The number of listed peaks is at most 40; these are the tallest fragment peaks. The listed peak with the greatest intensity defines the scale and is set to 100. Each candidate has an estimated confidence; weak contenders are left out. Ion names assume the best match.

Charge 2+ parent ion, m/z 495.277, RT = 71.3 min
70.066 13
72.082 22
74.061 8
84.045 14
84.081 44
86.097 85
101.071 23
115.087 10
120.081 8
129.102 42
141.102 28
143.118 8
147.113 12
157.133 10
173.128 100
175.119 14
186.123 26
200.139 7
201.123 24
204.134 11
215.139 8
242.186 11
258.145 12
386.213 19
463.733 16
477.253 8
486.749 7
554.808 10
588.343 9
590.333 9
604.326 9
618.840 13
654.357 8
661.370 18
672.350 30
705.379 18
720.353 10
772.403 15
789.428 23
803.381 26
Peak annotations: 147.113 = y1 +K | 477.253 = y4 +QAM | 590.333 = y5 +I | 661.370 = y6 +A | 789.428 = y7 +Q | 201.123 = b2 +TV | 129.102 = y1-18 | 772.403 = y7-17 | 74.061 = a1 | 173.128 = a2 | 72.082 = imm V | 84.045 = imm Q-17 | 84.081 = imm K-17 | 86.097 = imm L/I | 101.071 = imm Q
Interpretation: TVQAIQAMK
Confidence in the match: confident, 99%
Molecular formula: C42H76N12O13S
Theoretical neutral mass: 988.5376 Da
Intensity explained: 57%
Specificity: one end was not made by the enzyme

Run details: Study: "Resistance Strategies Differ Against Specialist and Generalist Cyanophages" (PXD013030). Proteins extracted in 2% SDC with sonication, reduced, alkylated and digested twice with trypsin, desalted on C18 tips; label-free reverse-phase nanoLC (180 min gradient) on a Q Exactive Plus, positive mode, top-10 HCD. Recorded for this sample: organism: Synechococcus; treatment: uninfected. The digestion used trypsin. Fragmentation mode: HCD.